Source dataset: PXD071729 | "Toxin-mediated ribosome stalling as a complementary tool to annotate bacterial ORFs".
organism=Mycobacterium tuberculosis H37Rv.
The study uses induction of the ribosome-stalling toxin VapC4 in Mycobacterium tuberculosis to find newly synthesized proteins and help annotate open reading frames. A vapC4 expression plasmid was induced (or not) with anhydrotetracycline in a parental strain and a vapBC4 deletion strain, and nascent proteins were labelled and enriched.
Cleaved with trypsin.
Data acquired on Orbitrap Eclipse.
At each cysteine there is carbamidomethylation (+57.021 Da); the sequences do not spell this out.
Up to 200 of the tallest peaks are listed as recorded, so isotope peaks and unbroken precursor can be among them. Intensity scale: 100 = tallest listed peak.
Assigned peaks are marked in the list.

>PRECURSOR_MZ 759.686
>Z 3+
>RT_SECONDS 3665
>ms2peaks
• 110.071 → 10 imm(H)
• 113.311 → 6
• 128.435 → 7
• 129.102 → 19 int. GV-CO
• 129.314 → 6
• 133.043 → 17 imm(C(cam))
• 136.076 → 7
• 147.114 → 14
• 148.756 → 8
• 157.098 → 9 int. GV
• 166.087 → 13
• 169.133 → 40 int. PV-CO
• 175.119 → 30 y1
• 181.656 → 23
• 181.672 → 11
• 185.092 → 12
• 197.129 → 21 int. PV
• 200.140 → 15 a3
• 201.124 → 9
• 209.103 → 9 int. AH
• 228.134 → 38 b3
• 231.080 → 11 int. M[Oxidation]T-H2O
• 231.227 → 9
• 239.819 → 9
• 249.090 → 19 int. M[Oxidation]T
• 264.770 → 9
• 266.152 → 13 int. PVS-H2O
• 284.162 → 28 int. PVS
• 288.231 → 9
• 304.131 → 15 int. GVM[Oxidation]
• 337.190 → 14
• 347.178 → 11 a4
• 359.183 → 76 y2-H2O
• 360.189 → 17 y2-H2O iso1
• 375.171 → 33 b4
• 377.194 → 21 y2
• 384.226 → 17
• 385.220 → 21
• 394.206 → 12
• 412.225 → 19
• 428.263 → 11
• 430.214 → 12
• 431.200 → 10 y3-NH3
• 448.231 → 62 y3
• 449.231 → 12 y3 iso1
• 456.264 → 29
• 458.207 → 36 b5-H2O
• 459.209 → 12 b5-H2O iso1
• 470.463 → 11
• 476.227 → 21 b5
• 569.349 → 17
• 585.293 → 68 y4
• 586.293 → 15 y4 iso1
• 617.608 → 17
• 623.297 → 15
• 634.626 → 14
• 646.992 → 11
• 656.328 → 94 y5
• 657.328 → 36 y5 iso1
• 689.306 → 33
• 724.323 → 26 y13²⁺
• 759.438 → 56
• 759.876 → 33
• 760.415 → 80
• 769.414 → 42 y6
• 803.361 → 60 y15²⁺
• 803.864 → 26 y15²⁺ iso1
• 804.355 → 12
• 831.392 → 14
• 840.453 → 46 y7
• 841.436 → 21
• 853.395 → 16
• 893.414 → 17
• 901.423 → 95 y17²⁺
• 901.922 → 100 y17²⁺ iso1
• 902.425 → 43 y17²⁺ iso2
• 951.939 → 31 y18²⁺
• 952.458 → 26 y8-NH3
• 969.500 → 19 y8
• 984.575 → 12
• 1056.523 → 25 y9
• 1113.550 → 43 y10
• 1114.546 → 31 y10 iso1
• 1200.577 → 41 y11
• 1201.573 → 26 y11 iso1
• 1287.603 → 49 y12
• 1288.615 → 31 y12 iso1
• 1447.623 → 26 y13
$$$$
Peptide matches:
  AGVM[Oxidation]TPVSACSSGSEAIAHAW[Oxidation]R 0.90
Species: Mycobacterium tuberculosis | Order taken from the database: A1-V3, P6-V7, S8-A9